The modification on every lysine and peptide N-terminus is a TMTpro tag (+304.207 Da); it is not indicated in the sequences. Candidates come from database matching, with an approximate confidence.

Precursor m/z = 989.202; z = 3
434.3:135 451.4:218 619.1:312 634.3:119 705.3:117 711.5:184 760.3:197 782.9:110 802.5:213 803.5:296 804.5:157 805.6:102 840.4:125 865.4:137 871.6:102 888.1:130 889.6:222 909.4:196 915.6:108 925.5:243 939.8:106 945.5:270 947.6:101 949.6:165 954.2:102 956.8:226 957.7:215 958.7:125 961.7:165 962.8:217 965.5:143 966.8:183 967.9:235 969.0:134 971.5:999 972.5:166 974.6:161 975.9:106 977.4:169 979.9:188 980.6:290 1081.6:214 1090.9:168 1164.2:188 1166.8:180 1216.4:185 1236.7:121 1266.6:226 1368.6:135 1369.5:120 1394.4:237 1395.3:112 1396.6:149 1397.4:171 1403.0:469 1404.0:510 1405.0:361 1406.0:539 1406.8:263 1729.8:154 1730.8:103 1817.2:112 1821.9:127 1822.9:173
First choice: ETVAVKPTEN(deam)NEEEFTSK (tentative); alternatively ETVAVKPTENN(deam)EEEFTSK (speculative)
Protein match: Eukaryotic translation initiation factor 5B (EIF5B, O60841) | Position in protein: 77-94 | Taxon: Homo sapiens | Measured neutral mass: 2964.584 Da
Annotation for the first candidate: 434.3 is b1 or y1-NH3; 451.4 is y1; 619.1 is b6^2; 634.3 is b3; 705.3 is b4; 782.9 is b9^2; 840.4 is b10^2; 865.4 is y12^2; 888.1 is b11-H2O^2; 915.6 is y5; 961.7 is b12^2; 1081.6 is y13^2 or b14-H2O^2; 1090.9 is b14^2; 1164.2 is b15^2; 1166.8 is y15^2; 1216.4 is y16^2; 1236.7 is b6; 1266.6 is y17^2; 1729.8 is y12; 1730.8 is y12 isotope

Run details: The origin of the sample is Homo sapiens. Experimental condition: strain: HEK293T; material: cultured cells; extract: AHA-labelled newly synthesized proteins, streptavidin enrichment. Enzyme used for proteolysis: trypsin. Precursors were fragmented using CID; instrument: Orbitrap Fusion Lumos. Fragment m/z values are accurate only to about 0.5.